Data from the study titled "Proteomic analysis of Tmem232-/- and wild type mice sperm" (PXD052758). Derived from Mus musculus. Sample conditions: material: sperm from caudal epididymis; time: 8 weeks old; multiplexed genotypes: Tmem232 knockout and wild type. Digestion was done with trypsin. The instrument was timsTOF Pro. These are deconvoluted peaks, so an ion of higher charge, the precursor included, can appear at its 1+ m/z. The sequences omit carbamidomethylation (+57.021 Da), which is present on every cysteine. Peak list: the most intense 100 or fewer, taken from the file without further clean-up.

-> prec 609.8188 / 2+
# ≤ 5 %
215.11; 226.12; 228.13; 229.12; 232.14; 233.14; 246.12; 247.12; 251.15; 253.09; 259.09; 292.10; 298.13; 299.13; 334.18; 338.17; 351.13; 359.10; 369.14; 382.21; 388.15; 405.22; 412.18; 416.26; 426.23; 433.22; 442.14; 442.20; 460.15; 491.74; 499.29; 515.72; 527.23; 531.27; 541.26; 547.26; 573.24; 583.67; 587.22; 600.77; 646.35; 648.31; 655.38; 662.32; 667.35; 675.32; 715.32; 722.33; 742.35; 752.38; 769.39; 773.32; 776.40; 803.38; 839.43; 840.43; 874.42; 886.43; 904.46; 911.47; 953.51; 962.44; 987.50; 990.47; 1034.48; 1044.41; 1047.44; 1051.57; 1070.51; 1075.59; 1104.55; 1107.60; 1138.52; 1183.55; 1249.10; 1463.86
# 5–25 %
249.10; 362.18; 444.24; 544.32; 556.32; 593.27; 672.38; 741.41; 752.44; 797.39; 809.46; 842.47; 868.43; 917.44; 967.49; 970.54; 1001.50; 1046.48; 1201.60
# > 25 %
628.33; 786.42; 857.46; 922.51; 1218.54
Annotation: 215.11 (y2-NH3) | 232.14 (y2) | 249.10 (b2) | 334.18 (a3) | 362.18 (b3) | 416.26 (y4) | 433.22 (b4) | 442.20 (int ANQQ) | 544.32 (y5) | 547.26 (b5) | 672.38 (y6) | 675.32 (b6) | 769.39 (y7-NH3) | 786.42 (y7) | 803.38 (b7) | 840.43 (y8-NH3) | 857.46 (y8) | 874.42 (b8) | 953.51 (y9-NH3) | 970.54 (y9) | 987.50 (b9) | 1107.60 (y10)
Sequence: (pyro)-QHLANQQALGR, 99%
Calculated monoisotopic mass: 1217.6265 Da
Precursor mass error: -2.8 ppm
Share of listed intensity explained: 28%
Cleavages seen: 9 of 10
Protein match: Laminin subunit beta-2 (Lamb2, Q61292)
Species: Mus musculus
Measured neutral mass: 1217.623 Da